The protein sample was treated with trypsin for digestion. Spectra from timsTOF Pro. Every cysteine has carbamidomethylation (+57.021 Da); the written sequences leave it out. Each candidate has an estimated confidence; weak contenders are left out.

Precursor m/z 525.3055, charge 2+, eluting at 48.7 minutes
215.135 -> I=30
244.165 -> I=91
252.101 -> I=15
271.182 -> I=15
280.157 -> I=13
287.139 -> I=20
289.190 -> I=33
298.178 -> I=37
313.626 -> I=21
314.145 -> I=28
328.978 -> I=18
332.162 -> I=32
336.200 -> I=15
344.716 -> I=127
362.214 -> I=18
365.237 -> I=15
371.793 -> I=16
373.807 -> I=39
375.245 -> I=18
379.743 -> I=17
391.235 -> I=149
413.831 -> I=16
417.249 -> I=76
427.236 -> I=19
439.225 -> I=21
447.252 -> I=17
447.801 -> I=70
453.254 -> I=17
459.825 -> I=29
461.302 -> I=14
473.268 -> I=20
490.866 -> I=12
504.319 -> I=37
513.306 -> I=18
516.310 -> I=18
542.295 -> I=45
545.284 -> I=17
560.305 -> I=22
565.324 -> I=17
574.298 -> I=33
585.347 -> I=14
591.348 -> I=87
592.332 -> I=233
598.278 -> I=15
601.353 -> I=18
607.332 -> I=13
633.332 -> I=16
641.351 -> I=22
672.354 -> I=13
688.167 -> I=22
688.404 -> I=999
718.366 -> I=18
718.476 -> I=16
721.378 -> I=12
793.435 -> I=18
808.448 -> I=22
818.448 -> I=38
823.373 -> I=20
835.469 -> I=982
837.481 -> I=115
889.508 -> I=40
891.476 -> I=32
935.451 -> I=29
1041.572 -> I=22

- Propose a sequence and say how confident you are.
  TLFPSLFPK
Confidence: 99%

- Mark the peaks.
  y6 = 688.40; y7 = 835.47; y3 = 391.24; y2 = 244.17; y5 = 591.35; int PSLFP = 542.30; y7-NH3 = 818.45; int PSL = 298.18; y4 = 504.32; int FPS = 332.16; b2 = 215.14; b3 = 362.21

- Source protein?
  Magnesium chelatase subunit I (SAMN05444388_10792, A0A1M5QNE8), residues 377 to 385.

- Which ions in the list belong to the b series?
  b2 and b3.